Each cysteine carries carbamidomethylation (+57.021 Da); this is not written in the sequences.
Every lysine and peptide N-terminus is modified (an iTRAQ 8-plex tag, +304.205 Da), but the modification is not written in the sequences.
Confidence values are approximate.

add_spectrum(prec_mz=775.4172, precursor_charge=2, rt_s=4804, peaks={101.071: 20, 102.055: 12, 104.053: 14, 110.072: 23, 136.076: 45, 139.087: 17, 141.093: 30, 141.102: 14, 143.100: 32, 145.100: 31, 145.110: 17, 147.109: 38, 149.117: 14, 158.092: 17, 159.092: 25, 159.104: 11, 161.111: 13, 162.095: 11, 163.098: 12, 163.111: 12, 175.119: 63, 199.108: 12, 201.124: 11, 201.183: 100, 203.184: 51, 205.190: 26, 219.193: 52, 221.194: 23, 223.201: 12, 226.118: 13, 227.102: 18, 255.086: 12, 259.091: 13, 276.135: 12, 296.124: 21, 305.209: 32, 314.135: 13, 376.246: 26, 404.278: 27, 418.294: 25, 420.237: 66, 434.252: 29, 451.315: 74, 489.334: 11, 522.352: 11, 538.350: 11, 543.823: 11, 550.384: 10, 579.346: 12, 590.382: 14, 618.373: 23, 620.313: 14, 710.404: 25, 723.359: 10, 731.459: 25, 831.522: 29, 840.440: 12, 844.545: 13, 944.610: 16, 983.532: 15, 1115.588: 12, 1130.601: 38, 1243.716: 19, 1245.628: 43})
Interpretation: DFSSVFQFLR
Posterior probability: 0.99
PTMs: only the fixed ones | Elemental formula: C66[13C]7H108N17[15N]O19 | Theoretical neutral mass: 1548.8243 Da | Bond coverage: 4 of 9 | Protein match: 3-hydroxyisobutyrate dehydrogenase, mitochondrial (HIBADH, P31937) | Precursor neutral mass: 1548.820 Da | Residues whose order the peaks leave open: S3-V5, F6-L9
Annotated peaks: 101.071 imm(Q), 158.092 y1-NH3, 175.119 y1, 420.237 b1, 710.404 y5, 723.359 b4-H2O, 840.440 b5, 983.532 y8, 1130.601 y9

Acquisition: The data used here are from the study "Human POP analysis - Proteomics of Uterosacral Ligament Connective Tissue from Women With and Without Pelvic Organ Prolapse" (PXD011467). Origin (species): Homo sapiens. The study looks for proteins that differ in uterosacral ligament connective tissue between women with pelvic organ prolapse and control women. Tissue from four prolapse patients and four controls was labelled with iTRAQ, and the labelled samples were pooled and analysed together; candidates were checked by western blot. The sample: material: uterosacral ligament connective tissue. The digestion used trypsin. Instrument = Q Exactive.